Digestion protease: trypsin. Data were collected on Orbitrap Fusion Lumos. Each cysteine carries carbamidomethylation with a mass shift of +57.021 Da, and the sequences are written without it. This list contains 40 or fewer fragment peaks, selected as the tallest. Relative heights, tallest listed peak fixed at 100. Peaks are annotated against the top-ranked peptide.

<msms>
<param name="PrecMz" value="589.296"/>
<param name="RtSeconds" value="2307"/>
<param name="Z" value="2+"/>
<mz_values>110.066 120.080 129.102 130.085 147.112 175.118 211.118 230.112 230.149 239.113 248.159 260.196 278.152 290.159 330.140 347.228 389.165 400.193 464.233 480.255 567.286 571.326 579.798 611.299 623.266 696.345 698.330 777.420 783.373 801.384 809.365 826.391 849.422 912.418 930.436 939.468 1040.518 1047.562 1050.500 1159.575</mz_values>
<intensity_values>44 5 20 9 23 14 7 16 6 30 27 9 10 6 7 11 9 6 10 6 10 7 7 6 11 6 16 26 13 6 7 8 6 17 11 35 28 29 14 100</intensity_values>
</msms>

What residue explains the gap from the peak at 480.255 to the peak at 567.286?
The interval measures 87.031 and matches serine (S), residue mass 87.032.

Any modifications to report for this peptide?
No modification to report.

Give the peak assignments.
147.112 → y1
248.159 → y2
464.233 → y4
611.299 → y5
698.330 → y6
826.391 → y7
939.468 → y8
1040.518 → y9
239.113 → b2
480.255 → b4
567.286 → b5
801.384 → b7
129.102 → y1-H2O
130.085 → y1-NH3
230.149 → y2-H2O
809.365 → y7-NH3
696.345 → b6-H2O
783.373 → b7-H2O
912.418 → b8-H2O
211.118 → a2
120.080 → imm. F

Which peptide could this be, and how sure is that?
HTLQSFSETK
Certainty: 99%